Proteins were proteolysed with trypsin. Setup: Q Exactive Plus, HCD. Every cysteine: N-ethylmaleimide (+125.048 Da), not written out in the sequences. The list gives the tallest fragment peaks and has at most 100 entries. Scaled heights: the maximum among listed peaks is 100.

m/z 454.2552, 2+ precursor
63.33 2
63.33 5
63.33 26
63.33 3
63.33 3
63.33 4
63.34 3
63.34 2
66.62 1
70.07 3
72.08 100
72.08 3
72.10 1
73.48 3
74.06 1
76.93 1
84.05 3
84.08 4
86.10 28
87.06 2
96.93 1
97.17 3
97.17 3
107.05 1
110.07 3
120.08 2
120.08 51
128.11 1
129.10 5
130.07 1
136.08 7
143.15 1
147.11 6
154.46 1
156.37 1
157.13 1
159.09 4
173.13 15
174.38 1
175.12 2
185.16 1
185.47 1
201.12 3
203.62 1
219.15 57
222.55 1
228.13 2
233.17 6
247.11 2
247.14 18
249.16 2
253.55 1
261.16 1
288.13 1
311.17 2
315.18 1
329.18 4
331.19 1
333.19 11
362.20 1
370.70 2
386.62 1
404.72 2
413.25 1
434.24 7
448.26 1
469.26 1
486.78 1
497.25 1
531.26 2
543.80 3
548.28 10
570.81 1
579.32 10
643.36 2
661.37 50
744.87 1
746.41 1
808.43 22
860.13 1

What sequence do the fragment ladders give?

Converting the precursor at m/z 454.2552 (2+) to neutral mass gives 906.496 Da.

Reading from the C-terminal end, the y series starts at water plus a proton (19.018):
y1 147.11: +128.09 = K
y2 333.19: +186.08 = W
y3 434.24: +101.05 = T
y4 548.28: +114.04 = N
y5 661.37: +113.09 = L/I
y6 808.43: +147.06 = F
From: last y ion; to: whole peptide (MH+); difference: 99.07 = V

The matched peptide is VFLNTWK, calculated mass 906.496 Da. The steps do not tell L from I, so the letters chosen there are not shown by the ladders.

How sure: confident, 99%
What each peak is:
| m/z | ion |
|---|---|
| 147.11 | y1 |
| 333.19 | y2 |
| 434.24 | y3 |
| 548.28 | y4 |
| 661.37 | y5 |
| 331.19 | y5^2 |
| 808.43 | y6 |
| 404.72 | y6^2 |
| 247.14 | b2 |
| 129.10 | y1-H2O |
| 315.18 | y2-H2O |
| 531.26 | y4-NH3 |
| 643.36 | y5-H2O |
| 219.15 | a2 |
| 228.13 | int(LN) |
| 233.17 | int(FL-CO) |
| 261.16 | int(FL) |
| 288.13 | int(TW) |
| 311.17 | int(LNT-H2O) |
| 329.18 | int(LNT) |
| 72.08 | V immonium |
| 74.06 | T immonium |
| 84.08 | K-NH3 immonium |
| 86.10 | L/I immonium |
| 87.06 | N immonium |
| 120.08 | F immonium |
| 159.09 | W immonium |